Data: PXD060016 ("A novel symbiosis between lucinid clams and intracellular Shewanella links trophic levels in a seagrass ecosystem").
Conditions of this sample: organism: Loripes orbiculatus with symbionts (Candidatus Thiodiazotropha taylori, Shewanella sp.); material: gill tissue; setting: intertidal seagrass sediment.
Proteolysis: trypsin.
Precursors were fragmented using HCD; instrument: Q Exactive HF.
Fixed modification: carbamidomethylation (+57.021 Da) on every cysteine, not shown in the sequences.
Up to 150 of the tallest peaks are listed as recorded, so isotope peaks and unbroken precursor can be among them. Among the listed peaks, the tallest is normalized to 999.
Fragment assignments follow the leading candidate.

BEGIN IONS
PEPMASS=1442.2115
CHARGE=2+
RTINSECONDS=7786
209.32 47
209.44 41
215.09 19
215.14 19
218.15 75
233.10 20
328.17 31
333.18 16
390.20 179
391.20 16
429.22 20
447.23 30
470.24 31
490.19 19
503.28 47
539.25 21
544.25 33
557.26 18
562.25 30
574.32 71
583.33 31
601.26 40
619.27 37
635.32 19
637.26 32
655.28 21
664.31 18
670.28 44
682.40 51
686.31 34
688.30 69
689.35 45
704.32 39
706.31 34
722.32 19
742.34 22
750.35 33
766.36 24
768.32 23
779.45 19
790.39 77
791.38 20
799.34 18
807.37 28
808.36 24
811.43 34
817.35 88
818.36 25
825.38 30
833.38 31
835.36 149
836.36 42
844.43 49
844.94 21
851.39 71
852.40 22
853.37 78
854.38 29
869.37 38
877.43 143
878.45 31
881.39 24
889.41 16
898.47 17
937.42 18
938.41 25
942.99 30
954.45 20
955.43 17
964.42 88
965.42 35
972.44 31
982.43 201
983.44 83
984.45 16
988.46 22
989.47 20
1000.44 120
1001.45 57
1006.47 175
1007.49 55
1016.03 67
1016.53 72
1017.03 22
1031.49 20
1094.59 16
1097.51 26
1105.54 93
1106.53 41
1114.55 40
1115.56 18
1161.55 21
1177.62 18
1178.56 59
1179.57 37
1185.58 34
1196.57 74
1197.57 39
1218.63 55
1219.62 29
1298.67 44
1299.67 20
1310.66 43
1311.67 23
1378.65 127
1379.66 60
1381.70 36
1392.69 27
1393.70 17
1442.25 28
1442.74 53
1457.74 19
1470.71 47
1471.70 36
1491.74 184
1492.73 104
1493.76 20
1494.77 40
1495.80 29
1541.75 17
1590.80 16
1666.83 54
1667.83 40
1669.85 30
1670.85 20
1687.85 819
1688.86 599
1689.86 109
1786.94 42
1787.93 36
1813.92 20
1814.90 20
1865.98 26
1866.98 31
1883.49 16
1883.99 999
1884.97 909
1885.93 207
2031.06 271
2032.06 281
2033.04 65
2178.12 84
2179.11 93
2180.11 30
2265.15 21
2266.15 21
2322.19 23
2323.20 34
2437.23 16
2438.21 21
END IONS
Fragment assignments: 218.15 is y2 +AK; 333.18 is y3 +D; 390.20 is y4 +G; 503.28 is y5 +I; 574.32 is y6 +A; 689.35 is y7 +D; 790.39 is y8 +T; 877.43 is y9 +S; 1006.47 is y10 +E; 1105.54 is y11 +V; 1218.63 is y12 +L; 1378.65 is y13 +C; 1491.74 is y14 +L; 1590.80 is y15 +V; 1687.85 is y16 +P; 844.43 is y16(2+); 1786.94 is y17 +V; 1883.99 is y18 +P; 2031.06 is y19 +F; 1016.03 is y19(2+); 2178.12 is y20 +F; 2265.15 is y21 +S; 2322.19 is y22 +G; 2437.23 is y23 +D; 233.10 is b2 +MT; 447.23 is b4 +LT; 562.25 is b5 +D; 619.27 is b6 +G; 706.31 is b7 +S; 853.37 is b8 +F; 1000.44 is b9 +F; 1097.51 is b10 +P; 1196.57 is b11 +V; 1392.69 is b13 +PV; 988.46 is y10-18; 1669.85 is y16-18; 1865.98 is y18-18; 215.09 is b2-18; 328.17 is b3-18; 429.22 is b4-18; 544.25 is b5-18; 601.26 is b6-18; 688.30 is b7-18; 835.36 is b8-18; 982.43 is b9-18; 1178.56 is b11-18; 825.38 is a8; 215.14 is int. TL; 583.33 is int. PVLCL; 682.40 is int. PVLCLV; 391.20 is y4 M+1; 836.36 is b8-18 M+1; 854.38 is b8 M+1; 983.44 is b9-18 M+1; 989.47 is y10-18 M+1; 1001.45 is b9 M+1; 1016.53 is y19(2+) M+1; 1017.03 is y19(2+) M+2; 1106.53 is y11 M+1; 1197.57 is b11 M+1; 1219.62 is y12 M+1; 1379.66 is y13 M+1; 1393.70 is b13 M+1; 1492.73 is y14 M+1; 1670.85 is y16-18 M+1; 1688.86 is y16 M+1; 1689.86 is y16 M+2; 1787.93 is y17 M+1; 1866.98 is y18-18 M+1; 2032.06 is y19 M+1; 2179.11 is y20 M+1; 2180.11 is y20 M+2; 2266.15 is y21 M+1; 2323.20 is y22 M+1
Leading candidate: MTLTDGSFFPVPVLCLVESTDAIGDAK - 99%
PTMs: only the fixed ones | Elemental formula: C128H203N29O42S2 | Calculated monoisotopic mass: 2882.4082 Da | Mass error: +0.1 ppm | Intensity explained: 67% | Backbone bonds with an ion: 23 of 26 | Protein: Sulfate adenylyltransferase (JAZ07_04340, A0A9E4KAT1) | Protein positions: 71-97 | Residues whose order the peaks leave open: M1-T2, L3-T4, A26-K27